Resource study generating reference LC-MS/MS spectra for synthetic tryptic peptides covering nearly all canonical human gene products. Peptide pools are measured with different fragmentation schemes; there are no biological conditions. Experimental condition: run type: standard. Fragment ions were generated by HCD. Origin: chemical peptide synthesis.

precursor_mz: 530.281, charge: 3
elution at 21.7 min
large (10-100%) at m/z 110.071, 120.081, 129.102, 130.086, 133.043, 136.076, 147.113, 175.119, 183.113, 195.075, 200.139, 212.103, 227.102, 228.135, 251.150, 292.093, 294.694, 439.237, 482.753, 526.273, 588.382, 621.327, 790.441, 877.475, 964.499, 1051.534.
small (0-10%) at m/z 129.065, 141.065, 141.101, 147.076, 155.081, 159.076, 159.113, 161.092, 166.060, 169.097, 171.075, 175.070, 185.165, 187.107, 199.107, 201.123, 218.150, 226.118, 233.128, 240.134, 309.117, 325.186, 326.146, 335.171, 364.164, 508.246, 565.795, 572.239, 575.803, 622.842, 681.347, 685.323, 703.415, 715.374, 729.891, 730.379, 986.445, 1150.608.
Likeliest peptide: NPNIVSSSSDTRIAK (confidence 99%)
Mods: none
Bonds covered: 11 of 14
Precursor neutral mass: 1587.821 Da
Stretches of unproven order: N1-P2, T11-I13
Fragment matches:
y1	147.113
y2	218.150
y5	588.382
y5^2	294.694
y6	703.415
y7	790.441
y8	877.475
y9	964.499
y9^2	482.753
y10	1051.534
y10^2	526.273
y11	1150.608
y11^2	575.803
b2	212.103
b3	326.146
b4	439.237
y1-18	129.102
y1-17	130.086
y2-18	200.139
y2-17	201.123
b2-17	195.075
b3-17	309.117
int(PNI)	325.186